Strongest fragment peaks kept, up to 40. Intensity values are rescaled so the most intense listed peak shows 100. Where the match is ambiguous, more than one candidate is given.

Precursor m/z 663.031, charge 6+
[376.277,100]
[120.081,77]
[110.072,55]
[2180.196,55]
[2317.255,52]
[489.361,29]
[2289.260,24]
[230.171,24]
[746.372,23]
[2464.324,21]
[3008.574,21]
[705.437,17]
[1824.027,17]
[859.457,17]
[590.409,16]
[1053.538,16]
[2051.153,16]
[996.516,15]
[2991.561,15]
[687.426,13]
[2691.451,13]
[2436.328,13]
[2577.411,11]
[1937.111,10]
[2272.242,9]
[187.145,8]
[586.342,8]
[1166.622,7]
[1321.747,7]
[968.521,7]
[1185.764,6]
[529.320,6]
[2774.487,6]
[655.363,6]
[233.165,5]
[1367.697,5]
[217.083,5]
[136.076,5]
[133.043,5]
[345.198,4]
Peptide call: [+229.1629]-DLAGC[+57.0215]IHGLSNVK[+229.1629]LNEHFLNTTDFLDTIK[+229.1629] [very strong, 99%]
Formula: C169[13C]12H289N42[15N]3O52S | Matched intensity: 94% | Bond coverage: 22 of 28 | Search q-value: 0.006 | Neutral mass: 3972.142 Da | Residues whose order the peaks leave open: L2-A3, S10-N11, V12-K13, T21-D23, F24-L25
Labelled peaks:
[376.277,100] = y1
[120.081,77] = F immonium
[110.072,55] = H immonium
[2180.196,55] = b16
[2317.255,52] = b17
[489.361,29] = y2
[2289.260,24] = a17
[230.171,24] = cleaved tag
[746.372,23] = b5
[2464.324,21] = b18
[3008.574,21] = b23
[705.437,17] = y4
[1824.027,17] = b13
[859.457,17] = b6
[590.409,16] = y3
[1053.538,16] = b8
[2051.153,16] = b15
[996.516,15] = b7
[2991.561,15] = b23-NH3
[687.426,13] = y4-H2O
[2691.451,13] = b20
[2436.328,13] = a18
[2577.411,11] = b19
[1937.111,10] = b14
[2272.242,9] = ?
[187.145,8] = ?
[586.342,8] = b4
[1166.622,7] = b9
[1321.747,7] = ?
[968.521,7] = a7
[1185.764,6] = ?
[529.320,6] = b3
[2774.487,6] = b21-H2O
[655.363,6] = ?
[233.165,5] = ?
[1367.697,5] = b11
[217.083,5] = TD internal
[136.076,5] = ?
[133.043,5] = C(cam) immonium
[345.198,4] = b1

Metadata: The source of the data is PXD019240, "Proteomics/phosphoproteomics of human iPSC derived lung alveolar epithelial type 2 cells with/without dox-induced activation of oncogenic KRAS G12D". The sample derives from Homo sapiens. Sample details: strain: iPSC line with NKX2-1 GFP and SFTPC tdTomato reporters; material: iPSC-derived alveolar epithelial type 2 cells; genotype: doxycycline-inducible KRAS G12D in AAVS1; extract: whole proteome; tmt mix: doxycycline vs vehicle. Proteins were digested with trypsin. What were the spectra measured on? Q Exactive HF-X. Where isotope peaks gave a fragment's charge, it was converted to its singly charged m/z.